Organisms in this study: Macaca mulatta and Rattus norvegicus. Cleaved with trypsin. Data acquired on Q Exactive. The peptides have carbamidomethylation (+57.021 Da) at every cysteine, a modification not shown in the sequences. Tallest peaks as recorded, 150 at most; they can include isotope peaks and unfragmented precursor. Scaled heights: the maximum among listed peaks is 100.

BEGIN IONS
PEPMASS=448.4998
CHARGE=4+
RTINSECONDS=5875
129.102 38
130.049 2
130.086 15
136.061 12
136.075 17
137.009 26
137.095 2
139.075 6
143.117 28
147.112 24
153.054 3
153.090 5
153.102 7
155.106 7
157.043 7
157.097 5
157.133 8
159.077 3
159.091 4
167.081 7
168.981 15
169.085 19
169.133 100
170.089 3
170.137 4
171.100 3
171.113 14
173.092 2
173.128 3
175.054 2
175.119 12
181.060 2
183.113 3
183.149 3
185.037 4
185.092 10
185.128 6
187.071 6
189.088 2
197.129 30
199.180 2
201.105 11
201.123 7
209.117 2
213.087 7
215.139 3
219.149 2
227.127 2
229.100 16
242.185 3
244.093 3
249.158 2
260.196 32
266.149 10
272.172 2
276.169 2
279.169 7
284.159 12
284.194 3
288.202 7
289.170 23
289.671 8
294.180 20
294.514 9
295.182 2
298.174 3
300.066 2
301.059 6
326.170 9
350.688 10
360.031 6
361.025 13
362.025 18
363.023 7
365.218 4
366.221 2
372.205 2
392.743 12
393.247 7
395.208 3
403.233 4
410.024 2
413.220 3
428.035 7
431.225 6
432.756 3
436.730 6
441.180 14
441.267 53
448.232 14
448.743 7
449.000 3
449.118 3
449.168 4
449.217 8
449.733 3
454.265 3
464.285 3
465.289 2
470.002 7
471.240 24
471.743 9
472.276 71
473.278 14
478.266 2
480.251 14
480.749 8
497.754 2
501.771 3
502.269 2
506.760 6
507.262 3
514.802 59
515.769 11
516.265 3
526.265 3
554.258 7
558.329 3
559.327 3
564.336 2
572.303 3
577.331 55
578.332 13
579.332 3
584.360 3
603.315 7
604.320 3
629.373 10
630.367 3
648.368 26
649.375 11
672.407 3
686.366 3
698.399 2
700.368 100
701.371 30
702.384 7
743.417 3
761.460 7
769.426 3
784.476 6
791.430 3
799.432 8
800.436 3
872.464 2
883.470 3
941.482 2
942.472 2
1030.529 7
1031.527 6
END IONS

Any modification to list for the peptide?
The answer is no.

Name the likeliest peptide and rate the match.
RKTTAAGGESALAPSVFK
How sure: 99%

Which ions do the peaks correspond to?
129.102 y1-H2O; 130.086 y1-NH3; 147.112 y1; 197.129 y3++; 244.093 int GGE; 266.149 int PSV-H2O; 276.169 y2-H2O; 284.159 int PSV; 289.170 y5++; 289.671 y5++ iso1; 294.180 y2; 295.182 y2 iso1; 372.205 b8++; 431.225 int PSVF; 436.730 b9++; 471.240 b10-H2O++; 471.743 b10-H2O++ iso1; 480.251 b10++; 480.749 b10++ iso1; 506.760 b11-H2O++; 507.262 b11-H2O++ iso1; 515.769 b11++; 558.329 b5; 572.303 b12++; 577.331 y5; 578.332 y5 iso1; 579.332 y5 iso2; 629.373 b6; 630.367 y6-H2O; 648.368 y6; 649.375 y6 iso1; 743.417 b8; 761.460 y7; 872.464 b9; 941.482 b10-H2O; 942.472 b10-NH3; 1030.529 b11; 1031.527 b11 iso1

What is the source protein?
Microtubule-associated protein (MAP2, F6Y384, Macaca mulatta), residues 1504 to 1521 (not unique: other genes encoding it, 1).

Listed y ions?
y1, y2, y3, y5, y6 and y7.

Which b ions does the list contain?
b5, b6, b8, b9, b10, b11 and b12.